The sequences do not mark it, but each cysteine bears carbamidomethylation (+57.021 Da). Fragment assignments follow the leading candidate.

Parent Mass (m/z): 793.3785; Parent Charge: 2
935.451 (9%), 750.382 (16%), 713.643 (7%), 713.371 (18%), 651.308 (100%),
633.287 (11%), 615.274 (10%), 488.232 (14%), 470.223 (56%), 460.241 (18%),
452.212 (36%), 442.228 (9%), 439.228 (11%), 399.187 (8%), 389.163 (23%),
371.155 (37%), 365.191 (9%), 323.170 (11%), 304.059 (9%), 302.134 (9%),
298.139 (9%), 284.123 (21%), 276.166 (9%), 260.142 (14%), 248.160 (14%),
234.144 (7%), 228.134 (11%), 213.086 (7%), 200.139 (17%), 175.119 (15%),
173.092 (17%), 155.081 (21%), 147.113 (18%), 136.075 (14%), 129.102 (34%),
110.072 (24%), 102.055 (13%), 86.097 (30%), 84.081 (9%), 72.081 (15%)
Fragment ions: 175.119 y1 +R; 276.166 y2 +T; 439.228 y3 +Y; 750.382 y6 +VPD; 173.092 b2 +AT; 302.134 b3 +E; 389.163 b4 +S; 488.232 b5 +V; 651.308 b6 +Y; 935.451 b9 +GQV; 155.081 b2-H2O; 284.123 b3-H2O; 371.155 b4-H2O; 470.223 b5-H2O; 633.287 b6-H2O; 460.241 a5; 200.139 int QV-CO; 213.086 int PD; 228.134 int QV; 72.081 Imm-V; 102.055 Imm-E; 136.075 Imm-Y
Best candidate: ATESVYGQVPDYTR, probability 99%
Mods: none
Intensity explained: 63%
Backbone bonds with an ion: 10 of 13
From protein: Glutamate carboxypeptidase (CNAG_00176, J9VDE9)
Species: Cryptococcus neoformans
Order not fixed by the main ion series: A1-T2, G7-Q8, P10-D11

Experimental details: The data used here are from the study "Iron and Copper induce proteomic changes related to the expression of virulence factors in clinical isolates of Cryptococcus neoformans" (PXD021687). Sample: Cryptococcus neoformans VNI. Experimental condition: strain: clinical isolate 2807 (VNI); material: cytoplasmic protein extract of yeast cells; medium: minimal medium. Protein cleavage by trypsin. Note that the instrument was Q Exactive HF.